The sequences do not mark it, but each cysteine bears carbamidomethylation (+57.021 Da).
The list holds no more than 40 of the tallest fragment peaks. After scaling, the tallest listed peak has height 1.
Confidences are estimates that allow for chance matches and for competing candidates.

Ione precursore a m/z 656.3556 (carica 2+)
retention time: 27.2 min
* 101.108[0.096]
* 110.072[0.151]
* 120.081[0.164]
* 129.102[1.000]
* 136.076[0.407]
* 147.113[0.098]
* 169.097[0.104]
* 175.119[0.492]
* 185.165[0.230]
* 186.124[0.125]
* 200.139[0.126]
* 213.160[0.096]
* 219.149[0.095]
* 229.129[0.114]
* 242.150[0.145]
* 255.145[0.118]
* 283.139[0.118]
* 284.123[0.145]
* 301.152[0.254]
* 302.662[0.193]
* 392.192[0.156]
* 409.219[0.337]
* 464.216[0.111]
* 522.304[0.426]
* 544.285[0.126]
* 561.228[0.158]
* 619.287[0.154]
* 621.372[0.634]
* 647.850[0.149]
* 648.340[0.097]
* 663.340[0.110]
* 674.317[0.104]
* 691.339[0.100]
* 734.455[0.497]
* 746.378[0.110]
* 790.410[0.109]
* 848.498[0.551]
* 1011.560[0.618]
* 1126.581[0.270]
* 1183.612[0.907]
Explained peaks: 175.12 [y1 +R], 409.22 [y3 +YA], 522.30 [y4 +I], 621.37 [y5 +V], 734.46 [y6 +L], 848.50 [y7 +N], 1011.56 [y8 +Y], 1126.58 [y9 +D], 1183.61 [y10 +G], 186.12 [b2 +KG], 301.15 [b3 +D], 464.22 [b4 +Y], 691.34 [b6 +NL], 790.41 [b7 +V], 229.13 [y2-17], 392.19 [y3-17], 169.10 [b2-17], 283.14 [b3-18], 284.12 [b3-17], 561.23 [b5-17], 674.32 [b6-17], 101.11 [a1], 647.85 [precursor-17^2], 185.17 [int(LV-28)], 213.16 [int(LV)], 136.08 [imm. Y]
Ranking:
#1 KGDYNLVIYAR (firm)
Modifications: none
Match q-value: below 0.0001
Source protein: Ubiquitin protein ligase BRE1 (EmuJ_000836300, A0A068YBV6)
Location: 426-436
Protein's organism: Echinococcus multilocularis
Stretches of unproven order: Y9-A10

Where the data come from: The sample was sourced from Echinococcus multilocularis. Conditions of this sample: material: metacestode vesicle tissue; method: nanoLC C18, Q Exactive, data-dependent label-free. Enzyme used for proteolysis: trypsin. The data were collected using HCD fragmentation.